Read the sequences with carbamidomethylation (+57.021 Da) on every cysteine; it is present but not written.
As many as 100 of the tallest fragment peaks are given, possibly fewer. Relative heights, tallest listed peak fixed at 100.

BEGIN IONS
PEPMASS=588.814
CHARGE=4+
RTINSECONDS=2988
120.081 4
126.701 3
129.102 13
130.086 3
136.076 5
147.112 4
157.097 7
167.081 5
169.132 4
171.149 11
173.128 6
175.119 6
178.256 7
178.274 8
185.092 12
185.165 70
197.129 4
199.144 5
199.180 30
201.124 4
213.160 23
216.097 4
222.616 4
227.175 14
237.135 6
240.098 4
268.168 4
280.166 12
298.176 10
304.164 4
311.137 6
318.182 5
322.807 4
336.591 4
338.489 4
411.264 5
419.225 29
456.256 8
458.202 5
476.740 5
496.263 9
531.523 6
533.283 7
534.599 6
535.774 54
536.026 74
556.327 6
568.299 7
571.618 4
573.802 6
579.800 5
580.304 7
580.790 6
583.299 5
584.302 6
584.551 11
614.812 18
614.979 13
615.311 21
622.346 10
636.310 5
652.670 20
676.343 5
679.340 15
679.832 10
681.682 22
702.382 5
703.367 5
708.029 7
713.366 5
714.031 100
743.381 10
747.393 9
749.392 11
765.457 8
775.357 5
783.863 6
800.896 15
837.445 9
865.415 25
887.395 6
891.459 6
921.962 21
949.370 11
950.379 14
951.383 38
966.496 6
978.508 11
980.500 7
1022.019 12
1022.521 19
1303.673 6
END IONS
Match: LVPSLLEDKEYLDHQSGRPR
Certainty: high, 99%
PTMs: none | Molecular formula: C103H166N30O33 | Theoretical neutral mass: 2351.2234 Da | Protein match: Glycine N-acyltransferase-like protein (Gm4952, Q5FW57) | Taxon: Mus musculus | Observed mass: 2351.227 Da | Residues whose order the peaks leave open: L1-V2, H14-P19
Peak identities:
* 175.119 = y1
* 837.445 = y7
* 419.225 = y7^2
* 476.740 = y8^2
* 533.283 = y9^2
* 614.812 = y10^2
* 679.340 = y11^2
* 743.381 = y12^2
* 800.896 = y13^2
* 865.415 = y14^2
* 921.962 = y15^2
* 614.979 = y15^3
* 978.508 = y16^2
* 652.670 = y16^3
* 1022.019 = y17^2
* 681.682 = y17^3
* 714.031 = y18^3
* 535.774 = y18^4
* 213.160 = b2
* 749.392 = b13-H2O^2
* 185.165 = a2
* 584.302 = p-H2O^4
* 584.551 = p-NH3^4
* 157.097 = int PS-CO
* 167.081 = int PS-H2O
* 169.132 = int VP-CO
* 173.128 = int SL-CO
* 185.092 = int PS
* 197.129 = int VP
* 199.180 = int LL-CO
* 201.124 = int SL
* 216.097 = int QS
* 227.175 = int LL
* 280.166 = int PSL-H2O
* 298.176 = int PSL
* 411.264 = int PSLL
* 136.076 = immonium Y
* 536.026 = y18^4 isotope
* 615.311 = y15^3 isotope
* 1022.521 = y17^2 isotope

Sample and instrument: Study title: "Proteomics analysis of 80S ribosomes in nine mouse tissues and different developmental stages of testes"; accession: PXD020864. Organism(s): Mus musculus. Digest: trypsin. These are HCD spectra acquired on Orbitrap Fusion Lumos.